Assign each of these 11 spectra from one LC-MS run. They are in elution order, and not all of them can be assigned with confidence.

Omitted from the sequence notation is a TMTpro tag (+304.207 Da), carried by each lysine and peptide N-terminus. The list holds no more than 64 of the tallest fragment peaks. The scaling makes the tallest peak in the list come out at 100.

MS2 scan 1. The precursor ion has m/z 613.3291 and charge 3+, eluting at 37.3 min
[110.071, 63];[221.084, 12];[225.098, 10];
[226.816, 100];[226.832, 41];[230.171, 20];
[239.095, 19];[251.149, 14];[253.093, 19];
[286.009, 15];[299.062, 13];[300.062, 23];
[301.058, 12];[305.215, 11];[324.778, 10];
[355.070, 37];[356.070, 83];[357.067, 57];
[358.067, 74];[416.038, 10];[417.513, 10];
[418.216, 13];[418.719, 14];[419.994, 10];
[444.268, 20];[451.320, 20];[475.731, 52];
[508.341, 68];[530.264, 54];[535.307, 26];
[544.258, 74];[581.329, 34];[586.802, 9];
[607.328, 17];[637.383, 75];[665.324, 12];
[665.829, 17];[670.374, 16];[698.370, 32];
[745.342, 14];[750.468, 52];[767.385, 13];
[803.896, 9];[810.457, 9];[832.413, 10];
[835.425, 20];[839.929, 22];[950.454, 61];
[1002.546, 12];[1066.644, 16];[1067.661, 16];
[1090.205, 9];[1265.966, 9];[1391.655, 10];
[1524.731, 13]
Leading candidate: TEYHDHLEGK isolated at M+1
Posterior probability: 99%
Neutral mass: 1836.965 Da (M+1 peak)
Interpreted peaks: 451.320 = y1, 508.341 = y2, 637.383 = y3, 750.468 = y4, 444.268 = y5²⁺, 1002.546 = y6, 535.307 = b2, 698.370 = b3, 835.425 = b4, 418.216 = b4²⁺, 950.454 = b5, 475.731 = b5²⁺, 544.258 = b6²⁺, 665.324 = b8²⁺, 670.374 = a3, 225.098 = internal HD-CO, 251.149 = internal HL, 253.093 = internal HD, 110.071 = H immonium, 305.215 = cleaved tag, 418.719 = b4²⁺ M+1, 665.829 = b8²⁺ M+1

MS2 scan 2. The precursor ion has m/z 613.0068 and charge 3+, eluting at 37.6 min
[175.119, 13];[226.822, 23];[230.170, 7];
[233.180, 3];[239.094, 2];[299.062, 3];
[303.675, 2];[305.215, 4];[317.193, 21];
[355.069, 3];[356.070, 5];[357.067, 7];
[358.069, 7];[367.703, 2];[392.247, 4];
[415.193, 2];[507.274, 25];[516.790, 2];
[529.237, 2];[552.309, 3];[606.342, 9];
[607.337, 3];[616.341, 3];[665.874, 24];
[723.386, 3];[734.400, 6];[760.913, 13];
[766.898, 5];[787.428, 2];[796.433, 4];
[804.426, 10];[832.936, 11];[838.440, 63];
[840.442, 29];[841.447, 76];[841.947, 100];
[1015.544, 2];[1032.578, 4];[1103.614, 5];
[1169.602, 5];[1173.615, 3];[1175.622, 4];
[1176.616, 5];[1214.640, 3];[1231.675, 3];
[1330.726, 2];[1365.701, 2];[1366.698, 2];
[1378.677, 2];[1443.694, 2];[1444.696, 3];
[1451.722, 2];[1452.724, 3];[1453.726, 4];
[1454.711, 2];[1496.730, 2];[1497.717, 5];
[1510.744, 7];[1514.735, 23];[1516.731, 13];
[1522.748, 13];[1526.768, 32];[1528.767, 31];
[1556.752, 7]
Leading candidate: SDVQAAKD(-h2o)DAAR
Posterior probability: 80%
Other contenders: SDVQAAKDD(-h2o)AAR (confidence 10%)
Too few site-determining ions to place the modification firmly.
Neutral mass: 1835.999 Da
Interpreted peaks under the best match: 175.119 = y1, 317.193 = y3, 529.237 = y5, 1032.578 = y7, 516.790 = y7²⁺, 1103.614 = y8, 552.309 = y8²⁺, 1231.675 = y9, 616.341 = y9²⁺, 665.874 = y10²⁺, 723.386 = y11²⁺, 392.247 = b1, 507.274 = b2, 606.342 = b3, 734.400 = b4, 760.913 = b9²⁺, 796.433 = b10²⁺, 415.193 = y4-NH3, 1015.544 = y7-NH3, 1214.640 = y9-NH3, 787.428 = b5-H2O, 607.337 = prec-NH3³⁺, 305.215 = cleaved tag

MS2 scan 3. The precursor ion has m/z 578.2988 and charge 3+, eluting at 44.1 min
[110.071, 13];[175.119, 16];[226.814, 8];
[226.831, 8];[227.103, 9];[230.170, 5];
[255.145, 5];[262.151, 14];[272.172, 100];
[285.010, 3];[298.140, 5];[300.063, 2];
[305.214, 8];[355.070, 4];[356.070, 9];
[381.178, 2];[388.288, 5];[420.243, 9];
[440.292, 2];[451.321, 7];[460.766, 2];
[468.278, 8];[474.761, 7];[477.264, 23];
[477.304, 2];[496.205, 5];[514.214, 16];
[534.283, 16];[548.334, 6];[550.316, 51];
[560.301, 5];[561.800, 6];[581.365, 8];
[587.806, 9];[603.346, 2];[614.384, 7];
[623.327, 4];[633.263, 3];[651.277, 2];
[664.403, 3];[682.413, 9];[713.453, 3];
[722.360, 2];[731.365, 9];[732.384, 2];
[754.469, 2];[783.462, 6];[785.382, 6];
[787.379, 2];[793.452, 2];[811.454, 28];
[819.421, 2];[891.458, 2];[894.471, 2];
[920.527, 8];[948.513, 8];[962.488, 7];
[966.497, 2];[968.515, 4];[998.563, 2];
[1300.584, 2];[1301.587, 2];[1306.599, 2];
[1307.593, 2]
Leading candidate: YLTEHPEATDPR
Posterior probability: 99%
Neutral mass: 1731.875 Da | Termini: one end was not made by the enzyme
Interpreted peaks: 175.119 = y1, 272.172 = y2, 785.382 = y7, 468.278 = b1, 581.365 = b2, 682.413 = b3, 811.454 = b4, 948.513 = b5, 474.761 = b5²⁺, 587.806 = b7²⁺, 623.327 = b8²⁺, 731.365 = b10²⁺, 255.145 = y2-NH3, 664.403 = b3-H2O, 722.360 = b10-H2O²⁺, 783.462 = a4, 227.103 = internal PE, 298.140 = internal PEA, 514.214 = internal PEATD, 110.071 = H immonium, 305.214 = cleaved tag

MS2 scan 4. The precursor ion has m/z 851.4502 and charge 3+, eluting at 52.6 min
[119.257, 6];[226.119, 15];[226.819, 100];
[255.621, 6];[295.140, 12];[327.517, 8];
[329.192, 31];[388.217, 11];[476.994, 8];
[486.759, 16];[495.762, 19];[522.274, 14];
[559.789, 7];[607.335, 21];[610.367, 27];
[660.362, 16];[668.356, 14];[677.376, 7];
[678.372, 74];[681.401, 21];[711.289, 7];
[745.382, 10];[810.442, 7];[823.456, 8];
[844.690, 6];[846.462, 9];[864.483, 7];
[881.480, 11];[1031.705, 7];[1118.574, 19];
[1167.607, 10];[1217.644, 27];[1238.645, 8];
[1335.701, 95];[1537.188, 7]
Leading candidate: GSASAPAGSAGVPAGTQAEAPALPGR
Posterior probability: 90%
Neutral mass: 2551.329 Da | Termini: one end was not made by the enzyme
Interpreted peaks: 329.192 = y3, 610.367 = y6, 681.401 = y7, 810.442 = y8, 881.480 = y9, 1167.607 = y12, 1238.645 = y13, 1335.701 = y14, 668.356 = y14²⁺, 607.335 = b4, 678.372 = b5, 846.462 = b7, 1118.574 = b11, 1217.644 = b12, 660.362 = b5-H2O, 226.119 = internal PAG

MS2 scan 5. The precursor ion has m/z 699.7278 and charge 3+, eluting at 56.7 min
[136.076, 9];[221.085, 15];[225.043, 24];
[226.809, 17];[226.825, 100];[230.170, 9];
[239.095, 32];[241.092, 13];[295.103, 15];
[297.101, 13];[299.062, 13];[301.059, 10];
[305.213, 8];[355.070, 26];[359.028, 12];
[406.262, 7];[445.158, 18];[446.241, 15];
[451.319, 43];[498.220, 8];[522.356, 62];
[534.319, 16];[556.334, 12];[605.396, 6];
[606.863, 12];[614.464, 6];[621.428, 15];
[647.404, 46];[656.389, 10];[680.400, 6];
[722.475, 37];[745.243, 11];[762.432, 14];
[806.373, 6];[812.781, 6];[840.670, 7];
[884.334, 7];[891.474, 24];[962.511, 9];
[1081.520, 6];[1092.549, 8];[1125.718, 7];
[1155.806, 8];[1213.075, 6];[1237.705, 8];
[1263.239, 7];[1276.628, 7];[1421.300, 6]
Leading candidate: TQLN(deam)EAEANVTVAK
Posterior probability: 99%
Neutral mass: 2096.162 Da
Interpreted peaks: 451.319 = y1, 522.356 = y2, 621.428 = y3, 722.475 = y4, 406.262 = b1, 534.319 = b2, 647.404 = b3, 762.432 = b4, 891.474 = b5, 962.511 = b6, 1276.628 = b9, 445.158 = internal N(deam)EAE, 305.213 = cleaved tag

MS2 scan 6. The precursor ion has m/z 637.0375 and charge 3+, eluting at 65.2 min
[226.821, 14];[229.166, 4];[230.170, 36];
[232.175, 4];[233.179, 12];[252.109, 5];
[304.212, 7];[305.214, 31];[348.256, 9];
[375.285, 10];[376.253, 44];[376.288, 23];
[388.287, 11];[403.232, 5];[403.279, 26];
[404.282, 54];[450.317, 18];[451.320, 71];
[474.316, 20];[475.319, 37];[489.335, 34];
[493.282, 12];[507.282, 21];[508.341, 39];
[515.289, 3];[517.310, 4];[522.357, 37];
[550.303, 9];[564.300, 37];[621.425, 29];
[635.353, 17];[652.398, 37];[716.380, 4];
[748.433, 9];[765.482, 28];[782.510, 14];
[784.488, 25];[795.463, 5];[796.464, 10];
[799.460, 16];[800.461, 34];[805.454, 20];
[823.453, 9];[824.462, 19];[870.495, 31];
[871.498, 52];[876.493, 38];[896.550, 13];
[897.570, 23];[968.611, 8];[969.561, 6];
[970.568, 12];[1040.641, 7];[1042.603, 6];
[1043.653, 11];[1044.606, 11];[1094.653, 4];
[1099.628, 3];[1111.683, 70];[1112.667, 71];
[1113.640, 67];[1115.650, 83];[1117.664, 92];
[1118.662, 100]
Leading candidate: AMQLGAHNFIAK
Posterior probability: 99%
Neutral mass: 1908.091 Da
Interpreted peaks: 451.320 = y1, 522.357 = y2, 782.510 = y4, 896.550 = y5, 517.310 = y6²⁺, 376.253 = b1, 635.353 = b3, 748.433 = b4, 805.454 = b5, 876.493 = b6, 507.282 = b7²⁺, 564.300 = b8²⁺, 765.482 = y4-NH3, 348.256 = a1, 305.214 = cleaved tag

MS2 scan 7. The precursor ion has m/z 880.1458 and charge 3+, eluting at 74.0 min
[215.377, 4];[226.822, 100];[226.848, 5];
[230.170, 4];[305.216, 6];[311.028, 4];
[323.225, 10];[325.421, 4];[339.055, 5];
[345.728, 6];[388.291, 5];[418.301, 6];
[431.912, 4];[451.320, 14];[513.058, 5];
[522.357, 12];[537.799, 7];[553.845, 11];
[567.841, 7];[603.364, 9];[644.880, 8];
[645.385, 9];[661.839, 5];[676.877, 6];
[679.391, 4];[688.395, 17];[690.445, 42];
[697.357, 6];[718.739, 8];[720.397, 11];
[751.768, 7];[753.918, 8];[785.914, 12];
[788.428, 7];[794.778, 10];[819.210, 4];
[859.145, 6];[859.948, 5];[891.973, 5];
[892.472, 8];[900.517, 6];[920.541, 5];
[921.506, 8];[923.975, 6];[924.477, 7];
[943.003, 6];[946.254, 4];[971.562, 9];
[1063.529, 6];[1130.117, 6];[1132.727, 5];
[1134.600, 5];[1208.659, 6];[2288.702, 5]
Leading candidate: KSYFAM(ox)SMFETPAAK isolated at M+1
Posterior probability: 98%
Neutral mass: 2637.416 Da (M+1 peak)
Interpreted peaks: 451.320 = y1, 522.357 = y2, 690.445 = y4, 345.728 = y4²⁺, 920.541 = y6, 567.841 = b4²⁺, 603.364 = b5²⁺, 676.877 = b6²⁺, 720.397 = b7²⁺, 785.914 = b8²⁺, 923.975 = b10²⁺, 305.216 = cleaved tag, 924.477 = b10²⁺ M+1

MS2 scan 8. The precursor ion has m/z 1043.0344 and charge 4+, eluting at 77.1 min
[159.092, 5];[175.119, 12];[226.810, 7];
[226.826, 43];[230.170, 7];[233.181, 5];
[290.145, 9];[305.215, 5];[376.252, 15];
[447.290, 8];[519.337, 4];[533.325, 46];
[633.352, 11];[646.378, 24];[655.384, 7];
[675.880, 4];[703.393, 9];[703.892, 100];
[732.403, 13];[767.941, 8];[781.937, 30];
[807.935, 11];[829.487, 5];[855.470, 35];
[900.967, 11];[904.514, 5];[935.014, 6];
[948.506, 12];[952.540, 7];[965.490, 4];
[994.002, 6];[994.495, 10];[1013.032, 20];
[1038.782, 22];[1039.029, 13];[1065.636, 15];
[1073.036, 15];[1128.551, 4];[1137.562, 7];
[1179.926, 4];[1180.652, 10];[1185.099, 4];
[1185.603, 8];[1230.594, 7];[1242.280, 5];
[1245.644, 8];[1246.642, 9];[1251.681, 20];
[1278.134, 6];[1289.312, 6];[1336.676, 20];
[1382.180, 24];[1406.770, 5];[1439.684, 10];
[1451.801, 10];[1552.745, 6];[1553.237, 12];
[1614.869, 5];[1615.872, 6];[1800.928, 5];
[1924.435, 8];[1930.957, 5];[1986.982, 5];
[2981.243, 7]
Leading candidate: AAGEKPEN(deam)GVFWESAGEGEYTVADITKEDR
Posterior probability: 99%
Neutral mass: 4168.108 Da
Interpreted peaks: 175.119 = y1, 290.145 = y2, 952.540 = y5, 1180.652 = y7, 1251.681 = y8, 675.880 = y9²⁺, 1451.801 = y10, 1614.869 = y11, 807.935 = y11²⁺, 1800.928 = y13, 900.967 = y13²⁺, 965.490 = y14²⁺, 1986.982 = y15, 994.002 = y15²⁺, 1073.036 = y17²⁺, 1137.562 = y18²⁺, 1230.594 = y19²⁺, 1382.180 = y22²⁺, 1439.684 = y23²⁺, 376.252 = b1, 447.290 = b2, 633.352 = b4, 533.325 = b5²⁺, 646.378 = b7²⁺, 1406.770 = b8, 703.892 = b8²⁺, 732.403 = b9²⁺, 781.937 = b10²⁺, 855.470 = b11²⁺, 948.506 = b12²⁺, 1013.032 = b13²⁺, 1185.099 = b17²⁺, 1278.134 = b19²⁺, 1552.745 = b24²⁺, 1128.551 = y18-H2O²⁺, 1038.782 = prec-NH3⁴⁺, 159.092 = W immonium, 305.215 = cleaved tag, 994.495 = y15²⁺ M+1, 1039.029 = prec-NH3⁴⁺ M+1, 1185.603 = b17²⁺ M+1, 1553.237 = b24²⁺ M+1, 1615.872 = y11 M+1

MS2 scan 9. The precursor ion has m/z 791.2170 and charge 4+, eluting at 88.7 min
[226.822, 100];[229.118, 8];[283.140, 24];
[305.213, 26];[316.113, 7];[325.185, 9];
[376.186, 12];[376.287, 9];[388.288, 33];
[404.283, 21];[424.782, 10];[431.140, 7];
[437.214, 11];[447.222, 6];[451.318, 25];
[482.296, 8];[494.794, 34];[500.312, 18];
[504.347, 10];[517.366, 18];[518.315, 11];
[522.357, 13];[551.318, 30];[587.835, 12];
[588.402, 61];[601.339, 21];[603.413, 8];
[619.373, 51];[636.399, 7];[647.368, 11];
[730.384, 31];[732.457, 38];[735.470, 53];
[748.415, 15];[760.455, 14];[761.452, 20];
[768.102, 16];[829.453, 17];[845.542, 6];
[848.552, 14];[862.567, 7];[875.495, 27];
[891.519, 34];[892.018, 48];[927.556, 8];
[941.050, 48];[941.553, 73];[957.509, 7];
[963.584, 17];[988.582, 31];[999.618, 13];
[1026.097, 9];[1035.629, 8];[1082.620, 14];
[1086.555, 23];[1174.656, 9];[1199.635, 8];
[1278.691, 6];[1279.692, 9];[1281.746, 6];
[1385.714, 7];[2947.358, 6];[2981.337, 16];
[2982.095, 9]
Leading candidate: unassigned
Neutral mass: 3160.839 Da

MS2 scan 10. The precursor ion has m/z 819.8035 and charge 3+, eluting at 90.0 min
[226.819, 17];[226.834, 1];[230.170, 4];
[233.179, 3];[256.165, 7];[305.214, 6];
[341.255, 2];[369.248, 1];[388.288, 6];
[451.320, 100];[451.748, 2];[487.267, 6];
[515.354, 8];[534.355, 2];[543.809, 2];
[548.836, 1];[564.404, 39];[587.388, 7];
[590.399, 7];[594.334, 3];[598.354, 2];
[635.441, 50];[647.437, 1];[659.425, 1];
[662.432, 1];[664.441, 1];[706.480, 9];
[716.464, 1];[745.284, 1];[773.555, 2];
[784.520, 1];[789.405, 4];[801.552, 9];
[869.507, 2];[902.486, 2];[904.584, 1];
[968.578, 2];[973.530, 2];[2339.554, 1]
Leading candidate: DGPSAGIALTTSIVSAIM(ox)K isolated at M+1
Posterior probability: 90%
Neutral mass: 2456.389 Da (M+1 peak)
Interpreted peaks: 451.320 = y1, 598.354 = y2, 869.507 = y5, 968.578 = y6, 789.405 = b6, 902.486 = b7, 973.530 = b8, 534.355 = y2-CH4SO, 647.437 = y3-CH4SO, 305.214 = cleaved tag

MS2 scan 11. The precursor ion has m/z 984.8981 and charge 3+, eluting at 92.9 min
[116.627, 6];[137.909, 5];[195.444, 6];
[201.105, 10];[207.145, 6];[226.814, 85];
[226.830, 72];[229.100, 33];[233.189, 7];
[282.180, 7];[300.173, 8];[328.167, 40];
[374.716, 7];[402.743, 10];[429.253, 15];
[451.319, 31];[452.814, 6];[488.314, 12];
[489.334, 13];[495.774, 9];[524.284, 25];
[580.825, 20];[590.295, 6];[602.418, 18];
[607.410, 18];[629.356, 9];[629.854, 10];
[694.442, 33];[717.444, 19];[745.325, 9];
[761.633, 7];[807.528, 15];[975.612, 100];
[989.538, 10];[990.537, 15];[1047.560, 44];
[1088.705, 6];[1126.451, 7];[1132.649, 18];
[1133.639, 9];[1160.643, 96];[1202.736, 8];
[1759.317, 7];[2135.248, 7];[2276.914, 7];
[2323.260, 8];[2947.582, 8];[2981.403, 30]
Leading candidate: AIIDSADGLPMVVYNIPALSGVK isolated at M+1
Posterior probability: 99%
Neutral mass: 2951.672 Da (M+1 peak)
Interpreted peaks: 451.319 = y1, 607.410 = y3, 694.442 = y4, 807.528 = y5, 975.612 = y7, 488.314 = y7²⁺, 1088.705 = y8, 1202.736 = y9, 489.334 = b2, 602.418 = b3, 717.444 = b4, 990.537 = b7, 1047.560 = b8, 1160.643 = b9, 1132.649 = a9, 201.105 = internal PM-CO, 229.100 = internal PM, 282.180 = internal IPA, 328.167 = internal PMV, 590.295 = internal PMVVY

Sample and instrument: The proteins had been digested by trypsin. Instrument of acquisition: Orbitrap Fusion Lumos.